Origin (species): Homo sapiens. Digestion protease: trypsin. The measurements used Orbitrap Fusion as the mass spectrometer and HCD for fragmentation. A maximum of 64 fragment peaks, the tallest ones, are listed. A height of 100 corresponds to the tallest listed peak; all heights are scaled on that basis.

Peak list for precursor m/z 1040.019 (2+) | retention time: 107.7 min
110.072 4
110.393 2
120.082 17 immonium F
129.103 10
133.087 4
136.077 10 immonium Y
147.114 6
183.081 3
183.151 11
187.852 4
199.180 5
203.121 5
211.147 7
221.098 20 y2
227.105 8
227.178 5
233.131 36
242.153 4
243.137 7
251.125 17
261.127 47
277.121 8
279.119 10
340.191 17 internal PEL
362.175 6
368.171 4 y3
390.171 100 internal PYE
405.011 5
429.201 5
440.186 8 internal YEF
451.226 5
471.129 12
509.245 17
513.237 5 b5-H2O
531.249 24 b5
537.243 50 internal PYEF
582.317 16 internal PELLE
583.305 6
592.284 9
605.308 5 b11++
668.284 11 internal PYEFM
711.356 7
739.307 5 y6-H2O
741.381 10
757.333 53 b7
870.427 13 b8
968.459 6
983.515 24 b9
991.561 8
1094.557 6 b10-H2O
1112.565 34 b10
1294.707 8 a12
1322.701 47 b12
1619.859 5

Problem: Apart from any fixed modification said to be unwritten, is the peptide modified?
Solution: Yes - deamidation on N2.

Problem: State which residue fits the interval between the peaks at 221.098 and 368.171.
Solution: The two peaks differ by 147.073; this matches phenylalanine (F), residue mass 147.068.

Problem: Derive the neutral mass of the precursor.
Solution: Mass (neutral) 2078.023 Da, computed as (m/z − 1.00728) × 2.

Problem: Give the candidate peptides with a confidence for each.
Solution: TN[Deamidated]GKEPELLEPIPYEFMA (prob. 90%)

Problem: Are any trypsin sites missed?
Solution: 1 found, after K4.

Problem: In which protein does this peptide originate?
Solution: Large ribosomal subunit protein eL21 (RPL21, P46778), residues 143 to 160.